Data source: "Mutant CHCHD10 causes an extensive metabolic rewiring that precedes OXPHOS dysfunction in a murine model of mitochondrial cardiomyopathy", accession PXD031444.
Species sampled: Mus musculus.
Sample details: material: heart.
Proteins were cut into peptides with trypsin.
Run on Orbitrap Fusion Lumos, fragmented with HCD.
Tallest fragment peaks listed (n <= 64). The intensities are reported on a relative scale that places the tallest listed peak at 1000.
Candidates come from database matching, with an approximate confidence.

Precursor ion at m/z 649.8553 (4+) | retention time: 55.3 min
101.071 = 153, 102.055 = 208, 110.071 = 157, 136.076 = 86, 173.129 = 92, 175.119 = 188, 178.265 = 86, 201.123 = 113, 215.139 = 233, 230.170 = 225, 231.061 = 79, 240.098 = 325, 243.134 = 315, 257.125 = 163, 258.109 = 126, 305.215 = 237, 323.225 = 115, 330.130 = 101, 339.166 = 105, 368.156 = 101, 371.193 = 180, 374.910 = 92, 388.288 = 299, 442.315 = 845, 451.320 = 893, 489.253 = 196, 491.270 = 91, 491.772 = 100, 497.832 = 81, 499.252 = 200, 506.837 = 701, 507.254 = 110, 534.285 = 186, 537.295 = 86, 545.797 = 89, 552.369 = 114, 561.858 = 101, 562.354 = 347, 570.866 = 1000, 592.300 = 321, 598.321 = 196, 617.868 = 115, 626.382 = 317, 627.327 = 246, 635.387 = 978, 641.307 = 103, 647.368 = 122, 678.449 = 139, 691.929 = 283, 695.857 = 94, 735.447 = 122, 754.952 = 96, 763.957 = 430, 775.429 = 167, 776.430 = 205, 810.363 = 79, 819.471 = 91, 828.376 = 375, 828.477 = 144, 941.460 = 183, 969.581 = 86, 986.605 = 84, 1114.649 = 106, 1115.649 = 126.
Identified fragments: 451.320 = y1, 442.315 = y2++, 506.837 = y3++, 570.866 = y4++, 635.387 = y5++, 691.929 = y6++, 735.447 = y7++, 763.957 = y8++, 828.477 = y9++, 243.134 = b2, 371.193 = b3, 499.252 = b4, 598.321 = b5, 828.376 = b7, 941.460 = b8, 497.832 = y3-H2O++, 561.858 = y4-H2O++, 562.354 = y4-NH3++, 626.382 = y5-H2O++, 754.952 = y8-H2O++, 819.471 = y9-H2O++, 810.363 = b7-H2O, 215.139 = a2, 173.129 = internal-SL-CO, 201.123 = internal-SL, 231.061 = internal-DD, 240.098 = internal-EQ-H2O, 257.125 = internal-QQ, 258.109 = internal-EQ, 330.130 = internal-VDD, 101.071 = immonium Q, 102.055 = immonium E, 305.215 = whole tag
Proposed peptide: LEQQVDDLEGSLEQEK[+304.2071]K[+304.2071]
Conf.: 99%
Next best: n/a
Modifications: a TMTpro tag on K16 and a TMTpro tag on K17
Error: +1.2 ppm
Intensity explained: 69%
Bond coverage: 14 of 16